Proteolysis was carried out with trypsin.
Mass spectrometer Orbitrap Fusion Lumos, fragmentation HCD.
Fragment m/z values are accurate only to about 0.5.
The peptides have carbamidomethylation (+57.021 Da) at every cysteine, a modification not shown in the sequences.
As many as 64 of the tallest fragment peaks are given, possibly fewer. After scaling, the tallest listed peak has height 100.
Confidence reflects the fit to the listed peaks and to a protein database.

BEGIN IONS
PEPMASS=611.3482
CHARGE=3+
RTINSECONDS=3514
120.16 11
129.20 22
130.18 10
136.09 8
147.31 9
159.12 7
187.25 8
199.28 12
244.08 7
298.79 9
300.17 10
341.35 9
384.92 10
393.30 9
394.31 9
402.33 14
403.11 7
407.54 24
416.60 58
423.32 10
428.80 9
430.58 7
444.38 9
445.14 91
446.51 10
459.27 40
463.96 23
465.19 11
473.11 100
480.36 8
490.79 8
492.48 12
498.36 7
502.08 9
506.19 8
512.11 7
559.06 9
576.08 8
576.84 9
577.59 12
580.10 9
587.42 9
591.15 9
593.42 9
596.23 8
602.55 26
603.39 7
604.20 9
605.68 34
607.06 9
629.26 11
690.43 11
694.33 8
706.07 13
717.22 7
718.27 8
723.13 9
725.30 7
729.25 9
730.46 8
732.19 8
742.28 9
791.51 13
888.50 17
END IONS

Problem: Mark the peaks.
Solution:
129.20	y1-H2O
147.31	y1
159.12	immonium W
416.60	b7++
445.14	y7++
463.96	b8-H2O++
473.11	b8++
480.36	b4
605.68	precursor-H2O+++
690.43	y5
718.27	b6
791.51	y6
888.50	y7

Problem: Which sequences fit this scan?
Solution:
- VKHDHTLIPTIMWLK, 0.99

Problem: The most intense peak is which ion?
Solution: The ion observed at m/z 473.11 is b8++. It represents the first 8 residues (VKHDHTLI), charge 2+.

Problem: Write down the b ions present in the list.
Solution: b4, b6, b7 and b8.

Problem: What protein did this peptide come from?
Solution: Neuronal cell adhesion molecule (Nrcam, Q810U4), residues 563 to 577.